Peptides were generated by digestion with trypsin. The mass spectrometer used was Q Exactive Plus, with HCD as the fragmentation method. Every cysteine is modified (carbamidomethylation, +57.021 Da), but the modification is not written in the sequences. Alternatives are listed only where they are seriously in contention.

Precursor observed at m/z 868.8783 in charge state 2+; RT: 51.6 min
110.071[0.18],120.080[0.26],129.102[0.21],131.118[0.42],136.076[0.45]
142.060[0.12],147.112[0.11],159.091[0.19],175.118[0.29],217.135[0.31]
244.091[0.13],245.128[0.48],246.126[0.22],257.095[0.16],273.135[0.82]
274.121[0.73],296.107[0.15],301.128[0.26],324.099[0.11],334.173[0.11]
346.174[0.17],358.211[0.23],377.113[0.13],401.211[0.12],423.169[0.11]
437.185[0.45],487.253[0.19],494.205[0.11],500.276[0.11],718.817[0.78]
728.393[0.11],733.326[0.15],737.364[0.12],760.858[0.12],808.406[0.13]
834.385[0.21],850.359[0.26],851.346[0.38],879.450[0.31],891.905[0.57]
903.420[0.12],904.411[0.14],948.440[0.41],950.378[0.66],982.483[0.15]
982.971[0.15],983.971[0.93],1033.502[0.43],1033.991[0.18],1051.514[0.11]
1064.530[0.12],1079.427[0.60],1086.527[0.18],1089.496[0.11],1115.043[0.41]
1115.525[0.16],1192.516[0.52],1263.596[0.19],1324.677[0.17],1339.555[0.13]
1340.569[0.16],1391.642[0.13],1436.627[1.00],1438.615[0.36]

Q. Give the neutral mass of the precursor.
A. 1735.742 Da. Working: subtract the proton mass 1.00728 from the m/z, then multiply by 2.

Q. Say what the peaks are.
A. 1436.627 [y12], 273.135 [a2], 718.817 [y12(2+)], 950.378 [y8], 1079.427 [y9], 1192.516 [y10], 175.118 [y1], 120.080 [imm F], 301.128 [b2], 358.211 [PFL internal], 487.253 [PFLE internal], 159.091 [imm W], 1340.569 [y11 iso1], 733.326 [y6], 1339.555 [y11], 401.211 [y3]

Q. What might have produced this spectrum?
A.
1) NWPFLEGCACTPER	near certain

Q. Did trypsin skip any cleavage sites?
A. None were missed.

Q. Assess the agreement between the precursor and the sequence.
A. With a calculated m/z of 868.8796, the error comes to -1.5 ppm.

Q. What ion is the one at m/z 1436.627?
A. m/z: 1436.627 | Ion: y12 | Description: the last 12 residues (PFLEGCACTPER), charge 1+